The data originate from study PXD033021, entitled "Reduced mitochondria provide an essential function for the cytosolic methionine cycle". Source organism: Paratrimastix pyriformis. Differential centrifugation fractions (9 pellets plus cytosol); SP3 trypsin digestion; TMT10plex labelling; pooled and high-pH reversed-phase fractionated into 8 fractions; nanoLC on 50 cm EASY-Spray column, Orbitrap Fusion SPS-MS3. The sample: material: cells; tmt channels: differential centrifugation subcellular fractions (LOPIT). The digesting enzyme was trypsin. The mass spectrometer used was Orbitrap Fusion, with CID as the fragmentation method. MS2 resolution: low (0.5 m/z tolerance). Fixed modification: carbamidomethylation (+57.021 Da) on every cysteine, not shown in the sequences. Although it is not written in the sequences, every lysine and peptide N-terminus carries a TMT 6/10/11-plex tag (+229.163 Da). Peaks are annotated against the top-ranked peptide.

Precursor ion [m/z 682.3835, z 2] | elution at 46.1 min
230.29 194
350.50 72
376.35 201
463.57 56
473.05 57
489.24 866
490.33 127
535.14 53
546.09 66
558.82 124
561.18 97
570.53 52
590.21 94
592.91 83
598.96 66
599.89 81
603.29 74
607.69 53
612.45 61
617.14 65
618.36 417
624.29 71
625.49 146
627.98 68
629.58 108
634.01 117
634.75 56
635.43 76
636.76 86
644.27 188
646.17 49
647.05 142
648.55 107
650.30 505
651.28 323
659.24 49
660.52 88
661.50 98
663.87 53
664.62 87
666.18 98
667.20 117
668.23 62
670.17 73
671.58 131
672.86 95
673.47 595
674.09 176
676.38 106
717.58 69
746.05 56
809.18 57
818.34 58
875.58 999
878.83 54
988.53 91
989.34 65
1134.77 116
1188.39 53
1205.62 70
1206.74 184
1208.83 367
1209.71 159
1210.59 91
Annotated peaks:
y_1 376.35
y_2 490.33
y_4 618.36
y_5 717.58
y_7 875.58
b_3 489.24
b_9 988.53
p-H2O^2 673.47
b_9 iso1 989.34
Best hit: GSDGTVGANK
Match confidence: 0.99
Chemical formula: C51[13C]8H100N14[15N]2O20 | Monoisotopic mass: 1362.7509 Da | Precursor mass error: +1.1 ppm | Backbone bonds with an ion: 5 of 9 | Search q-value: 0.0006 | Neutral mass: 1362.752 Da | Specificity: one end was not made by the enzyme | Residues the ladder does not order: G1-D3, G4-T5, G7-A8